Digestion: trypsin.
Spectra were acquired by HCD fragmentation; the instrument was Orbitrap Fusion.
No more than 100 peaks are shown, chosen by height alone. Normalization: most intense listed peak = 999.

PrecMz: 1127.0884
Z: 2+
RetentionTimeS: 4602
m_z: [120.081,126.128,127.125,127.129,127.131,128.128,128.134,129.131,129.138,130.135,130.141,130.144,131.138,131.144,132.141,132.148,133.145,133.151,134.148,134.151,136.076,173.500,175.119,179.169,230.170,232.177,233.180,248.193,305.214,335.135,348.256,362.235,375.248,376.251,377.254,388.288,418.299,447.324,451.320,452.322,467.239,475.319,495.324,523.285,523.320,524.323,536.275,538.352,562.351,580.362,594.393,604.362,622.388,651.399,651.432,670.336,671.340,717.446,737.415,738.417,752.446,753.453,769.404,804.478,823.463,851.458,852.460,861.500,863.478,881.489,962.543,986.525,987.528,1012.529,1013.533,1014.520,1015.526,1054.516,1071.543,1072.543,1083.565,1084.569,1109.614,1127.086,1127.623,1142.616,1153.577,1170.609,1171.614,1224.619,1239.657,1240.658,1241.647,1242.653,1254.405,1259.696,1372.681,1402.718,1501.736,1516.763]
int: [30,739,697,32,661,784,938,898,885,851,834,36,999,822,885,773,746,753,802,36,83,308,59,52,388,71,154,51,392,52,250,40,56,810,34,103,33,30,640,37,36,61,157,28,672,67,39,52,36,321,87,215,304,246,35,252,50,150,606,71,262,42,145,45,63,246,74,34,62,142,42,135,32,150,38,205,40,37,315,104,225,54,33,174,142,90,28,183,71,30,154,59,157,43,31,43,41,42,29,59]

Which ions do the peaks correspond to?
451.32 (y1+), 580.36 (y2+), 651.40 (y3+), 752.45 (y4+), 881.49 (y5+), 1012.53 (y6+), 1083.57 (y7+), 1239.66 (y9+), 1402.72 (y10+), 1516.76 (y11+), 376.25 (b1+), 523.32 (b2+), 622.39 (b3+), 737.42 (b4+), 851.46 (b5+), 1014.52 (b6+), 1071.54 (b7+), 1170.61 (b8+), 1241.65 (b9+), 1372.68 (b10+), 1501.74 (b11+), 562.35 (y2-H2O+), 863.48 (y5-H2O+), 1054.52 (b7-NH3+), 1153.58 (b8-NH3+), 1224.62 (b9-NH3+), 348.26 (a1+), 495.32 (a2+), 594.39 (a3+), 823.46 (a5+), 986.53 (a6+), 1142.62 (a8+), 1127.09 (prec++), 335.14 (internal NYG), 120.08 (immonium F), 136.08 (immonium Y), 305.21 (intact tag), 126.13 (tag reporter), 127.13 (tag reporter), 127.13 (tag reporter), 127.13 (tag reporter), 128.13 (tag reporter), 128.13 (tag reporter), 129.13 (tag reporter), 129.14 (tag reporter), 130.14 (tag reporter), 130.14 (tag reporter), 130.14 (tag reporter), 131.14 (tag reporter), 131.14 (tag reporter), 132.14 (tag reporter), 132.15 (tag reporter), 133.15 (tag reporter), 133.15 (tag reporter), 134.15 (tag reporter), 134.15 (tag reporter), 377.25 (b1+ iso1), 452.32 (y1+ iso1), 524.32 (b2+ iso1), 738.42 (b4+ iso1), 753.45 (y4+ iso1), 852.46 (b5+ iso1), 987.53 (a6+ iso1), 1013.53 (y6+ iso1), 1015.53 (b6+ iso1), 1072.54 (b7+ iso1), 1084.57 (y7+ iso1), 1171.61 (b8+ iso1), 1240.66 (y9+ iso1), 1242.65 (b9+ iso1)

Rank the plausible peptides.
[TMTpro]-AFVDNYGVAMETAEK[TMTpro]
Reliability: 99%